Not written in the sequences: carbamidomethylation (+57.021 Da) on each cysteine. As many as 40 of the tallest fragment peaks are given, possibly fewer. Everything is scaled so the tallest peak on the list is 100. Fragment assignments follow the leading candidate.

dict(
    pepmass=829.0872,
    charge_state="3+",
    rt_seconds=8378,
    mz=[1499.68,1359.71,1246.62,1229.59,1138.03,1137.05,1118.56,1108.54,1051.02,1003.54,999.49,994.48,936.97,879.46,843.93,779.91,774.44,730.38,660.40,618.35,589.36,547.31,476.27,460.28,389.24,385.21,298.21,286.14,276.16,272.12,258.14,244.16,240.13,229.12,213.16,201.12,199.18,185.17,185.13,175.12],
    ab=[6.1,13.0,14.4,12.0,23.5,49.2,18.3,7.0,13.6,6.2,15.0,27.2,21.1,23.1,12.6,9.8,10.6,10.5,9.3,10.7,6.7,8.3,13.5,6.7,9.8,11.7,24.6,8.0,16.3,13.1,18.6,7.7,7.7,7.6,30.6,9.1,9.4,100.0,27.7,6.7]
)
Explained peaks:
* 185.13 = internal-AL
* 185.17 = a(2)
* 201.12 = internal-DL-CO
* 213.16 = b(2)
* 229.12 = internal-DL
* 258.14 = y(2)-H2O
* 272.12 = internal-VGD
* 276.16 = y(2)
* 286.14 = internal-GDL
* 385.21 = b(4)
* 389.24 = y(3)
* 460.28 = y(4)
* 547.31 = y(5)
* 618.35 = y(6)
* 730.38 = y(14)++
* 774.44 = y(8)
* 779.91 = y(15)++
* 843.93 = y(16)++
* 879.46 = y(17)++
* 936.97 = y(18)++
* 994.48 = y(19)++
* 1051.02 = y(20)++
* 1108.54 = y(21)++
* 1137.05 = y(22)++
Peptide call: LVGDLDDAQVDVERAN[Deamidated]GVASALEK (confidence 0.90)
Molecular formula: C104H173N29O41
Calculated monoisotopic mass: 2484.2344 Da
Backbone bonds with an ion: 15 of 23
Protein's organism: Caenorhabditis elegans
Order not shown by the fragments: L1-V2, D11-N16, G17-V18, E23-K24

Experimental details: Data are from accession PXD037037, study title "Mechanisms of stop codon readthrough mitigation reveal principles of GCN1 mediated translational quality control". The study's record names Caenorhabditis elegans and Homo sapiens. Protein digestion was performed with trypsin. MS/MS on Q Exactive HF, fragmentation by HCD.